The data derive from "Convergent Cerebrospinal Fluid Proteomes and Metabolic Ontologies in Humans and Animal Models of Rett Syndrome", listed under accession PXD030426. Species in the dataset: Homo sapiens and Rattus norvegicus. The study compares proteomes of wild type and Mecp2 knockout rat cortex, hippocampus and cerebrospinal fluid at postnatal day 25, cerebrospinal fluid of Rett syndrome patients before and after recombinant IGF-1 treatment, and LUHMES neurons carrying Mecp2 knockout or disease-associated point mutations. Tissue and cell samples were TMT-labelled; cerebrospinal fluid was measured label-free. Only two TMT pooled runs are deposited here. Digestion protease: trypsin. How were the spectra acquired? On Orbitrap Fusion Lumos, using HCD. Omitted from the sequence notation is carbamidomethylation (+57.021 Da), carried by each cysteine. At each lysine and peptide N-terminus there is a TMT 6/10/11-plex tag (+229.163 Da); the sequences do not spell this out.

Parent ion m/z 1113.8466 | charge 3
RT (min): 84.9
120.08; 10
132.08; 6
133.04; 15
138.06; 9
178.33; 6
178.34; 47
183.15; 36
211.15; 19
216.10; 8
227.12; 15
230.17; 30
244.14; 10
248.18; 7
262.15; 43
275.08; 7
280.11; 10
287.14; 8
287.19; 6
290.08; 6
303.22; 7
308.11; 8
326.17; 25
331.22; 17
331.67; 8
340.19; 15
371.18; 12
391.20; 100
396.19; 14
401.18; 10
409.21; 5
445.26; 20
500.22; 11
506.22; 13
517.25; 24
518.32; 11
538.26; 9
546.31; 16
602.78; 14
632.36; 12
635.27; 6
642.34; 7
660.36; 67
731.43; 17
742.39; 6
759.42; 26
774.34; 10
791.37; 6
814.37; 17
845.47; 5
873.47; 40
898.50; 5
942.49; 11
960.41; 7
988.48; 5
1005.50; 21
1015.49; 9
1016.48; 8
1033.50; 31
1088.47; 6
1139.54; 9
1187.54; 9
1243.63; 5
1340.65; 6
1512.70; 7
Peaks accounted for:
y3 +SRE: 391.20
y4 +D: 506.22
y5 +E: 635.27
y6 +R: 791.37
y6^2+: 396.19
y10^2+: 602.78
b1 +T: 331.22
b2 +N: 445.26
b3 +T: 546.31
b4 +N: 660.36
b5 +V: 759.42
b6 +N: 873.47
b7 +C: 1033.50
b9 +PI: 1243.63
y2-17: 287.14
y6-17: 774.34
y8-17: 960.41
y9-17: 1088.47
y10-17: 1187.54
y13-17: 1512.70
b4-18: 642.34
b7-18: 1015.49
b7-17: 1016.48
a1: 303.22
a3: 518.32
a4: 632.36
a5: 731.43
a6: 845.47
a7: 1005.50
int PI-28: 183.15
int PI: 211.15
int NT: 216.10
int SR: 244.14
int NC: 275.08
int CF-28: 280.11
int EC: 290.08
int CF: 308.11
int PLD: 326.17
int PIE: 340.19
int CPI: 371.18
int DRE: 401.18
int CPIE: 500.22
immonium F: 120.08
immonium C(cam): 133.04
intact tag: 230.17
Assignment: TNTNVNCPIECFMPLDVQADREDSRE
Match confidence: 99%
Chemical formula: C134[13C]4H220N39[15N]O50S3; Observed mass: 3338.518 Da